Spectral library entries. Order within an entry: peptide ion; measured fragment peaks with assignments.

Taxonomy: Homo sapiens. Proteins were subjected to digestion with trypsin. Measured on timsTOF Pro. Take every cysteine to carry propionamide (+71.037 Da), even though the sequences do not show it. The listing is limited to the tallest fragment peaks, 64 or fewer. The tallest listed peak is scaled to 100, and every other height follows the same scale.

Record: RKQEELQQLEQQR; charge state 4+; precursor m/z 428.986
(236.15,15)
(252.82,18)
(272.11,18)
(272.17,29)
(286.16,15)
(290.15,18)
(291.15,22)
(291.62,25)
(303.24,16)
(308.16,17)
(323.22,15)
(327.32,28)
(336.17,17) b5^2
(338.61,16)
(354.15,16)
(355.14,16)
(370.21,19) internal LQQ
(377.21,15)
(385.21,16) b9^3
(385.39,24)
(393.23,21)
(394.19,18)
(396.25,19)
(401.21,16) y6^2
(405.23,15)
(417.24,26)
(418.24,33)
(431.24,64) y3
(441.72,17)
(444.20,19)
(445.24,16)
(447.74,17) b7-H2O^2
(450.76,15)
(464.76,18)
(465.77,17)
(472.32,16)
(479.22,16)
(489.22,17)
(497.27,22)
(514.30,29)
(542.27,68) y4-H2O
(546.29,15)
(559.76,15)
(560.28,100) y4
(562.23,17)
(565.30,42)
(570.26,25)
(571.29,19)
(571.30,16)
(585.34,15)
(643.36,25)
(671.34,40) b5
(673.36,34) y5
(673.38,18)
(684.40,33)
(686.39,15)
(737.36,17)
(756.44,24) a6
(782.39,15)
(783.38,31)
(784.43,31) b6
(902.30,22)
(906.46,15)
(907.44,16)
Probability: 0.99